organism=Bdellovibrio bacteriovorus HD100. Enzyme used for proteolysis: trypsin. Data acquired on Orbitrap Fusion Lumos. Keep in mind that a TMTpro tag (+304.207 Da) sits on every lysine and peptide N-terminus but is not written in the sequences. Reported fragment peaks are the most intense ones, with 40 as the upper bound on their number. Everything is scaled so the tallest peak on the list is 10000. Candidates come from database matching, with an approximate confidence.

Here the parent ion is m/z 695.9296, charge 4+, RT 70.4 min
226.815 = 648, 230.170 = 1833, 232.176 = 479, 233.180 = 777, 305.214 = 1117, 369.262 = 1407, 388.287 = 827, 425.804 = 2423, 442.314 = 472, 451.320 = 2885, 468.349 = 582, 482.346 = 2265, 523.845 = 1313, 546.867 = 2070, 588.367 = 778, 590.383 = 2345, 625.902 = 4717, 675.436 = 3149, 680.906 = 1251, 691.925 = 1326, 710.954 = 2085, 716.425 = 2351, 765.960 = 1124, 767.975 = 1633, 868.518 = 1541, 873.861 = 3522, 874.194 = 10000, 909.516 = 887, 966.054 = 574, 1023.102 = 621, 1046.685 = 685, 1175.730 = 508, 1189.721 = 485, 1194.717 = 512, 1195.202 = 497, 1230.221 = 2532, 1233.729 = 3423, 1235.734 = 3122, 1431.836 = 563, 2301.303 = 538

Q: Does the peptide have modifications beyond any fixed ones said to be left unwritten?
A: None to report.

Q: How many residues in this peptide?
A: The peptide is 14 residues long.

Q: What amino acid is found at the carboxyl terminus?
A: That is lysine (K).

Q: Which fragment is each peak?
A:
y1 +K 451.320
y2^2 +K 442.314
y3 +Y 1046.685
y3^2 523.845
y4 +E 1175.730
y4^2 588.367
y6^2 +NA 680.906
y7 +A 1431.836
y7^2 716.425
y8^2 +V 765.960
y11^2 +ESA 909.516
y12^2 +I 966.054
b1^2 +K 369.262
b2^2 +L 425.804
b3^2 +I 482.346
b4^2 +E 546.867
b5^2 +S 590.383
b6^2 +A 625.902
b7^2 +V 675.436
b8^2 +A 710.954
b9^2 +N 767.975
whole tag 305.214

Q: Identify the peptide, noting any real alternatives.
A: {"KLIESAVANAEYKK": "confident"}

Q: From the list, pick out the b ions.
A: b1, b2, b3, b4, b5, b6, b7, b8 and b9.

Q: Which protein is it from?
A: Large ribosomal subunit protein uL22 (rplV, Q6MJ19), residues 49 to 62.

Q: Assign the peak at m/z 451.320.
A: At m/z 451.320: y1, corresponding to the last residue (K), charge 1+.

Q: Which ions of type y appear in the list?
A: y1, y2, y3, y4, y6, y7, y8, y11 and y12.